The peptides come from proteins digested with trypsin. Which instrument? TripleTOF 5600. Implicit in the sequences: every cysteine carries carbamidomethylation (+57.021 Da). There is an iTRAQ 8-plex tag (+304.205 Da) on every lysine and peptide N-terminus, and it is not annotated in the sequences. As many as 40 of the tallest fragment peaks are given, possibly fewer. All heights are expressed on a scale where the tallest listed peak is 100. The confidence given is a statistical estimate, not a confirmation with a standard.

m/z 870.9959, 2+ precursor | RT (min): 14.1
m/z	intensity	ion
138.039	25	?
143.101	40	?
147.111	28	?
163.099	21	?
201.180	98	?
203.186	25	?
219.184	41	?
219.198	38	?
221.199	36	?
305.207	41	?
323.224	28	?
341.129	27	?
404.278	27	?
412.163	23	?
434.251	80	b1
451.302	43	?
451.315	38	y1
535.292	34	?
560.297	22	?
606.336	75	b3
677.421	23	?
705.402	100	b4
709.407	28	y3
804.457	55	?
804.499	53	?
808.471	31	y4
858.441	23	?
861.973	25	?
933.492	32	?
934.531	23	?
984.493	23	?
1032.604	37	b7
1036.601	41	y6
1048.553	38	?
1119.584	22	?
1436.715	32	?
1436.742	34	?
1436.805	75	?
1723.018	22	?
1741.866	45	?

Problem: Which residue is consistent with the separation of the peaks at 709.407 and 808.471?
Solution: Gap 99.064: valine (V), residue mass 99.068.

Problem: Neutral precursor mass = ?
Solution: M = (m/z − 1.00728) × 2 = 1739.977 Da.

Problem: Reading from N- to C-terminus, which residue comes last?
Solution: K, lysine.

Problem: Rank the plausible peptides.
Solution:
  ETAVVEVEEK [99%]

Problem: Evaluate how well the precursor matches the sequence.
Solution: Calculation gives m/z 870.9956, hence an error of +0.3 ppm.